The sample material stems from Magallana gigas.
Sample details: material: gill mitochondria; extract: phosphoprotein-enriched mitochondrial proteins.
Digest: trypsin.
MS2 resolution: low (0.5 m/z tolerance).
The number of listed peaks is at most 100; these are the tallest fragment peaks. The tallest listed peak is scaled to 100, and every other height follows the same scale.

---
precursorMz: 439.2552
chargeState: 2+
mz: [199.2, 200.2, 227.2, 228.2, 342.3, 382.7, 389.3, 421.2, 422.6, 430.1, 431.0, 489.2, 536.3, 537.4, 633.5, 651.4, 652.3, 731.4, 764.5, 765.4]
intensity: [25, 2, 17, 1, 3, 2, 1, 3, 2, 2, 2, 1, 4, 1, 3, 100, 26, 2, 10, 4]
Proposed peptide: LLDFLEK, probability 0.99
Modified residues: none
Calculated mass: 876.4957 Da
Error: +0.2 ppm
Backbone bonds with an ion: 5 of 6
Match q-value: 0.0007
Precursor neutral mass: 876.496 Da
Interpreted peaks: [(651.4, "y5"), (652.3, "y5 M+1"), (199.2, "a2"), (227.2, "b2"), (764.5, "y6"), (536.3, "y4"), (765.4, "y6 M+1"), (633.5, "y5-H2O"), (342.3, "b3"), (731.4, "b6"), (537.4, "y4 M+1"), (389.3, "y3")]